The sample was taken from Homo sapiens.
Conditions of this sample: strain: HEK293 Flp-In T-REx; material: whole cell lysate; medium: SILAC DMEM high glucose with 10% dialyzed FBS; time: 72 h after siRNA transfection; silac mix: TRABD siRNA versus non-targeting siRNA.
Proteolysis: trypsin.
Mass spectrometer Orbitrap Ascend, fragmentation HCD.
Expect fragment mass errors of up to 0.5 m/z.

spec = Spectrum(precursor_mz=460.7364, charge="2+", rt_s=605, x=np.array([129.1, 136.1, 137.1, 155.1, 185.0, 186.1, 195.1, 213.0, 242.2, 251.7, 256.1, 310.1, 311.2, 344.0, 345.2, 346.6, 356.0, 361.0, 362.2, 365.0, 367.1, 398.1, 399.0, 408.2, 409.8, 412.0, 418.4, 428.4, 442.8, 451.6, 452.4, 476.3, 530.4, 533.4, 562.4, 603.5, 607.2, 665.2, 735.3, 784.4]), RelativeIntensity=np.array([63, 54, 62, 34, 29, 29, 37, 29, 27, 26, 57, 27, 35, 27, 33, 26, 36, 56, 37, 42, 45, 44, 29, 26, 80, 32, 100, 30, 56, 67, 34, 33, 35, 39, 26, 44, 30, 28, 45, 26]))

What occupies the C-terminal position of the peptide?
Lysine, K.

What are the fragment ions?
137.1 (y1-H2O); 155.1 (y1); 256.1 (y2); 356.0 (b4); 428.4 (y4); 451.6 (precursor-H2O++); 665.2 (b7); 735.3 (y7)

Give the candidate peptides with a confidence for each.
GQLGHGDTK[+8.0142]
Match confidence: 0.99

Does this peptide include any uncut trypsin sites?
There are none.

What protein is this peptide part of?
Protein RCC2 (RCC2, Q9P258), residues 180 to 188.

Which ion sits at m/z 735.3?
m/z 735.3 is labelled y7, which refers to the last 7 residues (LGHGDTK), charge 1+.

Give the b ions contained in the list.
b4 and b7.